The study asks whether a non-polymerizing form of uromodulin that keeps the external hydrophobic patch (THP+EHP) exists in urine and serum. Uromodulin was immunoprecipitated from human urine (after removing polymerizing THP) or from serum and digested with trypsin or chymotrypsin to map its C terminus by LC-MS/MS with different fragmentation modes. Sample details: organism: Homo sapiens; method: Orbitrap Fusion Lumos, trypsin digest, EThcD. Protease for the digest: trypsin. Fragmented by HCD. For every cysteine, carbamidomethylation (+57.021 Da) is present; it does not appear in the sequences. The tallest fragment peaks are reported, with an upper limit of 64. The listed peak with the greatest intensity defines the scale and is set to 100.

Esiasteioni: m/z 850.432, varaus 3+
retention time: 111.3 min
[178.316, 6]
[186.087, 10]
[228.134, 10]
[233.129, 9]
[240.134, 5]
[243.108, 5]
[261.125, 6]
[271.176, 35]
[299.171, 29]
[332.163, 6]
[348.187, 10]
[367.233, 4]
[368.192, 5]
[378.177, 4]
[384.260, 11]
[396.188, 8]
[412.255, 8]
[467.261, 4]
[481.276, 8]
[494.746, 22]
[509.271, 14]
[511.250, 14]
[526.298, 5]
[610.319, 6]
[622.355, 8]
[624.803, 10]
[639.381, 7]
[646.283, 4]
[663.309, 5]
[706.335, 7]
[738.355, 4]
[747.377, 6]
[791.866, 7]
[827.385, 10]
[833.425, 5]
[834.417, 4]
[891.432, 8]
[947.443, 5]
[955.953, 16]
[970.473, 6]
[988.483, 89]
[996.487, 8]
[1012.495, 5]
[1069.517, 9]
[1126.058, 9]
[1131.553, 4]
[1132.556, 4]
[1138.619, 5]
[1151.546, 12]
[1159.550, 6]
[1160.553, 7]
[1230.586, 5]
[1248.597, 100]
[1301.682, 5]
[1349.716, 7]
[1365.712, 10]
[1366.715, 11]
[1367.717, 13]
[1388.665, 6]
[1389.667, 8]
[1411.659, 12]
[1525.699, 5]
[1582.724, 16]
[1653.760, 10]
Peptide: GAGIINLGSIAGNYPYPGSHVYGGSK
ID confidence: 99%
Close rivals: none
Elemental formula: C115H173N31O35; Theoretical neutral mass: 2548.2710 Da; Backbone bonds with an ion: 17 of 25; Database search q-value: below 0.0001; Observed mass: 2548.274 Da; Order not fixed by the main ion series: G1-G3, G8-I10, G18-S19, G23-K26
Annotated peaks:
[178.316, 6] (unknown)
[186.087, 10] (b3)
[228.134, 10] (internal IN)
[233.129, 9] (internal YP-CO)
[240.134, 5] (unknown)
[243.108, 5] (internal AGN)
[261.125, 6] (internal YP)
[271.176, 35] (a4)
[299.171, 29] (b4)
[332.163, 6] (unknown)
[348.187, 10] (y4)
[367.233, 4] (unknown)
[368.192, 5] (unknown)
[378.177, 4] (unknown)
[384.260, 11] (a5)
[396.188, 8] (unknown)
[412.255, 8] (b5)
[467.261, 4] (unknown)
[481.276, 8] (unknown)
[494.746, 22] (y10++)
[509.271, 14] (b6-NH3)
[511.250, 14] (y5)
[526.298, 5] (b6)
[610.319, 6] (y6)
[622.355, 8] (b7-NH3)
[624.803, 10] (y12++)
[639.381, 7] (b7)
[646.283, 4] (unknown)
[663.309, 5] (unknown)
[706.335, 7] (y13++)
[738.355, 4] (unknown)
[747.377, 6] (y7)
[791.866, 7] (y15++)
[827.385, 10] (y16++)
[833.425, 5] (unknown)
[834.417, 4] (unknown)
[891.432, 8] (y9)
[947.443, 5] (y19-NH3++)
[955.953, 16] (y19++)
[970.473, 6] (unknown)
[988.483, 89] (y10)
[996.487, 8] (unknown)
[1012.495, 5] (y20++)
[1069.517, 9] (y21++)
[1126.058, 9] (y22++)
[1131.553, 4] (unknown)
[1132.556, 4] (unknown)
[1138.619, 5] (b13)
[1151.546, 12] (y11)
[1159.550, 6] (unknown)
[1160.553, 7] (unknown)
[1230.586, 5] (y12-H2O)
[1248.597, 100] (y12)
[1301.682, 5] (b14)
[1349.716, 7] (unknown)
[1365.712, 10] (unknown)
[1366.715, 11] (unknown)
[1367.717, 13] (unknown)
[1388.665, 6] (unknown)
[1389.667, 8] (unknown)
[1411.659, 12] (y13)
[1525.699, 5] (y14)
[1582.724, 16] (y15)
[1653.760, 10] (y16)
Probably co-isolated: RQGVTSFGYYPDNFLENSPDLK/3 at m/z 849.74, with b8 (833.425); b9 (996.487); b10 (1159.550); y12 (1388.665)